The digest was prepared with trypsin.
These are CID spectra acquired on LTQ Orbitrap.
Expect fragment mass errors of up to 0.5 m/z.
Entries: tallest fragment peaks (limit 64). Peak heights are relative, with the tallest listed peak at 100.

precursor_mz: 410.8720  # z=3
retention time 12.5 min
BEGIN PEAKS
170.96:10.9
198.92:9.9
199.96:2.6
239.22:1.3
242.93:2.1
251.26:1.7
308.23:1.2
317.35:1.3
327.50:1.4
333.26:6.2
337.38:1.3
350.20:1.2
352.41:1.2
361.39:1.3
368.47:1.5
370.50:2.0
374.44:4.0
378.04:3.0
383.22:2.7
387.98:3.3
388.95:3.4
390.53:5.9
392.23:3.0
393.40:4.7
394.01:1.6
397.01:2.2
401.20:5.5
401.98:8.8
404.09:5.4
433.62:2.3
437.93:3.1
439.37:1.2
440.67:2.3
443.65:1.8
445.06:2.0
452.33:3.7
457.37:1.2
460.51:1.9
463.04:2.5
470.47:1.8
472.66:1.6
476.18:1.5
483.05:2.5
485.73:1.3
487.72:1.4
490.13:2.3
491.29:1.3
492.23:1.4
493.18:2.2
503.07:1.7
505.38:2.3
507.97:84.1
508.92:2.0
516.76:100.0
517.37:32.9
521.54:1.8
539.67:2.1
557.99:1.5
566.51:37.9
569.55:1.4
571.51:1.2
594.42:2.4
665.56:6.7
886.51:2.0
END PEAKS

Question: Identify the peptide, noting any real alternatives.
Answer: VVETHPEYEK (confidence 95%)

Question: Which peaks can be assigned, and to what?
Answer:
333.26 → y5(2+)
397.01 → b7(2+)
401.98 → y6(2+)
452.33 → y7(2+)
507.97 → y8-H2O(2+)
516.76 → y8(2+)
566.51 → y9(2+) or b5
665.56 → y5

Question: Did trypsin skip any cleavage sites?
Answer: Missed cleavages: none.

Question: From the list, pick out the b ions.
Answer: b7.

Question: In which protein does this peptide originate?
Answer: Glutamate dehydrogenase (gdh, A0A136WBS5, Anaerotignum neopropionicum), residues 36 to 45.

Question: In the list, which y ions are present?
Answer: y5, y6, y7 and y8.